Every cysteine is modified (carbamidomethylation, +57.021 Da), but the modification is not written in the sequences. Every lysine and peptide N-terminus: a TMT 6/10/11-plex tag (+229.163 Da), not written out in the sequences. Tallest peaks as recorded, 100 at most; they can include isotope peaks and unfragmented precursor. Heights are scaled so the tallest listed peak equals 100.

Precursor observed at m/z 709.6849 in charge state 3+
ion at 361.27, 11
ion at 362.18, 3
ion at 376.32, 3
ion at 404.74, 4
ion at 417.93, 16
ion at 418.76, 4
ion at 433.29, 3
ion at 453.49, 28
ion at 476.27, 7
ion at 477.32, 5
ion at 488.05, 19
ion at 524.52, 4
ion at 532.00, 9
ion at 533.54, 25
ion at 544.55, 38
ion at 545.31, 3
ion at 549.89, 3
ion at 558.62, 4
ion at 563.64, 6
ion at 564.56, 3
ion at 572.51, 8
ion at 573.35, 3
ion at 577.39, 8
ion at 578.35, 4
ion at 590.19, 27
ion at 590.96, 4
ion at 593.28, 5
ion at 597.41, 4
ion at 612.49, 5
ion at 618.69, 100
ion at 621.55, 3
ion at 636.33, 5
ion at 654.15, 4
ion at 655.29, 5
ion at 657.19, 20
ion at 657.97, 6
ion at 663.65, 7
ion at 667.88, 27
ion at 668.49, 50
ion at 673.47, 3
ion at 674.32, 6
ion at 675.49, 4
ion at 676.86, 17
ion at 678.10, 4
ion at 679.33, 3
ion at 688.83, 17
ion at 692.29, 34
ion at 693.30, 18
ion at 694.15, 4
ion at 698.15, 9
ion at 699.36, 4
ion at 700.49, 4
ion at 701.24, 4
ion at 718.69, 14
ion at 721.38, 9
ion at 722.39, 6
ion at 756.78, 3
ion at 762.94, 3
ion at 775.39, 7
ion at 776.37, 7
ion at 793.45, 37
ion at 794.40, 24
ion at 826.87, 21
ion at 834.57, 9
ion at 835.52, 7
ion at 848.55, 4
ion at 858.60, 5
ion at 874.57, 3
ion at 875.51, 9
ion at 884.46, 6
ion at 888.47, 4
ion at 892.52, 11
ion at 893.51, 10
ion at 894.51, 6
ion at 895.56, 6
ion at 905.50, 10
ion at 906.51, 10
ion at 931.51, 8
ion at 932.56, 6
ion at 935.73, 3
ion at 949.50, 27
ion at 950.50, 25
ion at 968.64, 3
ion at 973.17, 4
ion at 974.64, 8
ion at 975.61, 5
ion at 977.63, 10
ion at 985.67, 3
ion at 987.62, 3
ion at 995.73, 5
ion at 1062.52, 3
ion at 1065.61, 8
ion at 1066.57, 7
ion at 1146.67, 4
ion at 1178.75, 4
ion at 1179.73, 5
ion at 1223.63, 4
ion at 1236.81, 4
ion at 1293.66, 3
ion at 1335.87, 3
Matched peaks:
y2	361.27
y3	476.27
y4	577.39
y5	692.29
y6	793.45
y7	892.52
y8	949.50
y9	1062.52
y9++	532.00
y11	1293.66
b3	593.28
b4	721.38
b5	834.57
b5++	417.93
b6	905.50
b6++	453.49
b7	1065.61
b7++	533.54
b8	1178.75
b8++	590.19
b9++	618.69
b10++	667.88
b11++	718.69
b13++	826.87
y5-H2O	674.32
y6-H2O	775.39
b6-NH3	888.47
y2 M+1	362.18
y4 M+1	578.35
y5 M+1	693.30
y6 M+1	794.40
Top candidate: EAYQIACLGVTDTDWR
Chance of being right: 0.99
Modifications: only the fixed ones; Theoretical neutral mass: 2126.0305 Da; Cleavages seen: 12 of 15; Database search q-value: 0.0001; Observed mass: 2126.033 Da

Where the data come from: The biological source of the sample is Homo sapiens. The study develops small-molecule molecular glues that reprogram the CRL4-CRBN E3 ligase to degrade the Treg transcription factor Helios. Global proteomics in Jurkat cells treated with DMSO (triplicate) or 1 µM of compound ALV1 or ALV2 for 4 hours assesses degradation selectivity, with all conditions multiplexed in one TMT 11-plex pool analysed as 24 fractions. Recorded for this sample: run type: fraction series; strain: Jurkat; material: cells; health: T-cell acute lymphoblastic leukemia cell line; time: 4 hours; tmt channels: vehicle (DMSO) x3, ALV1 1 µM, ALV2 1 µM; fraction: 14. Peptides were generated by digestion with trypsin. Spectra were recorded on Orbitrap Fusion Lumos using CID fragmentation. Expect fragment mass errors of up to 0.5 m/z.